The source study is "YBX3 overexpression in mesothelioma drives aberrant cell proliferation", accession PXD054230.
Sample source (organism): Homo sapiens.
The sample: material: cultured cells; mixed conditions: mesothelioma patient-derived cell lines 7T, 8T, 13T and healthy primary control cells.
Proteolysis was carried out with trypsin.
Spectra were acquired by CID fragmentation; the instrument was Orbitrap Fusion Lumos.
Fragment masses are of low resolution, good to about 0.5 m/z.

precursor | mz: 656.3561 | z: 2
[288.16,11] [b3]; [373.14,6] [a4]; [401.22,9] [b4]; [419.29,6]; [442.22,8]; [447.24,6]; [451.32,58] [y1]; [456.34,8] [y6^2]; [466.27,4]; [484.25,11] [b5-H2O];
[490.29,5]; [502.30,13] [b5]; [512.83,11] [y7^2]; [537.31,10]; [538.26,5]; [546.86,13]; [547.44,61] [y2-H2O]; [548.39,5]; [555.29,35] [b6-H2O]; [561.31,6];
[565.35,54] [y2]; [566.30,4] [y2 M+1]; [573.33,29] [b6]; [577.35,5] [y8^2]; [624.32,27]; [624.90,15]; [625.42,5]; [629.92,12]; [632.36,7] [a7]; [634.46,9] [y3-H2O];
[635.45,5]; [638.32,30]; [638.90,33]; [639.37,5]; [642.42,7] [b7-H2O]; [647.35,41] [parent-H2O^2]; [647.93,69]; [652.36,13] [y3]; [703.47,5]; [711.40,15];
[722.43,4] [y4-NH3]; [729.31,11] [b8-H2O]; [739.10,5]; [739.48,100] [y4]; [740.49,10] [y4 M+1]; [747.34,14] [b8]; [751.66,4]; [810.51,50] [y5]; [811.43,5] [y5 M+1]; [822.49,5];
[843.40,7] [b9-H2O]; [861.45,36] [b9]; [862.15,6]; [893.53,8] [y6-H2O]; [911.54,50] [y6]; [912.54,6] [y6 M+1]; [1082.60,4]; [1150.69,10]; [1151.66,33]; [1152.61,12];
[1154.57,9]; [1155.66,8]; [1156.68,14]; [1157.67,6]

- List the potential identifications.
  TGEITASSNK(+304.21)
Match probability: 0.99